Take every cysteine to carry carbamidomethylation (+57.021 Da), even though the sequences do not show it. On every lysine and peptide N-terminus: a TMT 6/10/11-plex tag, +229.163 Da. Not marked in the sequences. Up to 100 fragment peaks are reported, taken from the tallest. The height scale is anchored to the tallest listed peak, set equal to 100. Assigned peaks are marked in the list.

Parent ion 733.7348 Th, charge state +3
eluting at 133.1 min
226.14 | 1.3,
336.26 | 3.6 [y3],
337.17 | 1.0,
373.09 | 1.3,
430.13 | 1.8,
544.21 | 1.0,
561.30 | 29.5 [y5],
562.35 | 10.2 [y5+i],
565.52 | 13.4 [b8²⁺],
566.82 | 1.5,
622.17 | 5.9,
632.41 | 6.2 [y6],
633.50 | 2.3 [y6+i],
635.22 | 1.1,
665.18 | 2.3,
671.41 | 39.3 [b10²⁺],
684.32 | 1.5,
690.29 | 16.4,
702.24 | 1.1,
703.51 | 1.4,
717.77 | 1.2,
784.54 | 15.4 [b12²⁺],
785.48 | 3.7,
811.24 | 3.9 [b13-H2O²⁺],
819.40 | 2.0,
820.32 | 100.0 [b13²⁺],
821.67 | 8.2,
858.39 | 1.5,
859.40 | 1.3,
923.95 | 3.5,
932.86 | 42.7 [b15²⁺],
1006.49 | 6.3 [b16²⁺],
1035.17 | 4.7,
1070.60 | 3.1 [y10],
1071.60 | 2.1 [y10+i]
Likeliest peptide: TIESIVTRPDPEAPQFGL
Estimated probability: 0.90
Error: +1.8 ppm
Intensity explained: 81%
Organism: Paratrimastix pyriformis
Peptide ends: one end was not made by the enzyme
Residues the ladder does not order: T1-R8, P9-D10, P11-E12, P14-Q15, G17-L18

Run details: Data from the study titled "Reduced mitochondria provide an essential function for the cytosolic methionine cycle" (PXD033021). The sample under study is from Paratrimastix pyriformis. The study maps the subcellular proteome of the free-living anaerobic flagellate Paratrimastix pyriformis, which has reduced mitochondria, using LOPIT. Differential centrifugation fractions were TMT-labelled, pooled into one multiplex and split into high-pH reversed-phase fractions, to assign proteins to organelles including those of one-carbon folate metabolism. The digestion used trypsin. Acquisition: CID on Orbitrap Fusion. Fragment m/z values are accurate only to about 0.5.